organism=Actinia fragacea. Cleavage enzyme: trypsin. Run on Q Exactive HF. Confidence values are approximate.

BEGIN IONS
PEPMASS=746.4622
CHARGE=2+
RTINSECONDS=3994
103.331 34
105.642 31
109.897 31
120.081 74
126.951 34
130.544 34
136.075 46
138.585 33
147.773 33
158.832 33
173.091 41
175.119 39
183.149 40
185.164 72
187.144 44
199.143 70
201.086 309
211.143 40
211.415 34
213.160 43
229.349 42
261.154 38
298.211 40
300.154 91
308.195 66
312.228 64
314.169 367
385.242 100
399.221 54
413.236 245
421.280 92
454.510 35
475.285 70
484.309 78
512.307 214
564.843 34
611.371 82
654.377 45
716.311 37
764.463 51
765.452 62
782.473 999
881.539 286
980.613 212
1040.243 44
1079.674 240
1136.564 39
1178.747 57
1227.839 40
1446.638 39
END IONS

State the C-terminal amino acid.
K, that is, lysine.

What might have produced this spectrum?
1) AELVVVVPPIITNK (99%)

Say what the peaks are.
  782.473 y7+
  314.169 b3+
  201.086 b2+
  881.539 y8+
  413.236 b4+
  1079.674 y10+
  512.307 b5+
  980.613 y9+
  385.242 a4+
  421.280 int. PPII
  611.371 b6+
  484.309 a5+
  185.164 int. LV-CO
  199.143 int. VV
  475.285 y4+
  308.195 int. PPI
  312.228 int. LVV
  765.452 y7-NH3+
  1178.747 y11+
  764.463 y7-H2O+
  213.160 int. LV
  173.091 a2+
  183.149 int. PI-CO
  211.143 int. PI
  298.211 int. VVV
  261.154 y2+